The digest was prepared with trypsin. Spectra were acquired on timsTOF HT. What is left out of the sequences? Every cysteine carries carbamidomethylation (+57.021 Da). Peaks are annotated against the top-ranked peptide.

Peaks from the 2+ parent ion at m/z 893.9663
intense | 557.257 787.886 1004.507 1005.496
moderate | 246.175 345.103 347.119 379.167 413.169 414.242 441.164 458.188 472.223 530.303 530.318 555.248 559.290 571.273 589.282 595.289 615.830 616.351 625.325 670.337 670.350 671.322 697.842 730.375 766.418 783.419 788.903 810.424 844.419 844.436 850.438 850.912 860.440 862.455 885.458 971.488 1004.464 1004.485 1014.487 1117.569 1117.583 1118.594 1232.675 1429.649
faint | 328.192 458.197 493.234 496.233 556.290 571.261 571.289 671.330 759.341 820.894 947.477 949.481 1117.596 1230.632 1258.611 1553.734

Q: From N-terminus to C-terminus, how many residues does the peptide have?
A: 16 residues.

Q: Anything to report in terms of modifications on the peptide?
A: No modifications to list.

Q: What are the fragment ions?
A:
  530.303 y4
  860.440 y7
  947.477 y8
  1004.507 y9
  1117.583 y10
  559.290 y10^2
  615.830 y11^2
  730.375 y13^2
  787.886 y14^2
  844.436 y15^2
  328.192 b3
  557.257 b5
  670.337 b6
  783.419 b7
  697.842 b13^2
  820.894 b15^2
  885.458 parent-NH3^2
  345.103 int(DND)
  458.188 int(IDND)

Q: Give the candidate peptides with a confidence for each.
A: VIDNDLLGSCGLHFVK (confident, 99%)